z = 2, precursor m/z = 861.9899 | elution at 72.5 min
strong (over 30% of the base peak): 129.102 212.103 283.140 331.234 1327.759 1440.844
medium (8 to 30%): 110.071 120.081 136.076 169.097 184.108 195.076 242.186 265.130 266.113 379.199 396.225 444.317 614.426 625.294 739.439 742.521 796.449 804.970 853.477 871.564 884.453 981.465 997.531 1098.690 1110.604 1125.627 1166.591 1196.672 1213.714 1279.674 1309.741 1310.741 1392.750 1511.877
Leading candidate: NPALNDNLEKGLLKAL (0.99)
Mods: none
Calculated monoisotopic mass: 1721.9676 Da
Precursor error: -1.4 ppm
Explained intensity: 76%
Bonds covered: 13 of 15
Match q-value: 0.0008
From protein: Chloride intracellular channel protein 1 (CLIC1, O00299)
Stretches of unproven order: N7-L8, K14-A15
Ions assigned: 331.234 [y3] | 444.317 [y4] | 614.426 [y6] | 742.521 [y7] | 871.564 [y8] | 1098.690 [y10] | 1213.714 [y11] | 1327.759 [y12] | 1440.844 [y13] | 1511.877 [y14] | 804.970 [y15^2] | 212.103 [b2] | 283.140 [b3] | 396.225 [b4] | 625.294 [b6] | 981.465 [b9] | 1166.591 [b11] | 1279.674 [b12] | 1392.750 [b13] | 796.449 [b15^2] | 1309.741 [y12-18] | 1310.741 [y12-17] | 195.076 [b2-17] | 265.130 [b3-18] | 266.113 [b3-17] | 379.199 [b4-17] | 184.108 [a2] | 853.477 [p-17^2] | 169.097 [int. PA] | 242.186 [int. LK]

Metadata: The study's record names Escherichia coli and Homo sapiens. Recorded for this sample: strain: A549; material: cells. No protease step here; the peptides were measured undigested. Spectra were recorded on Orbitrap Exploris 480 using HCD fragmentation.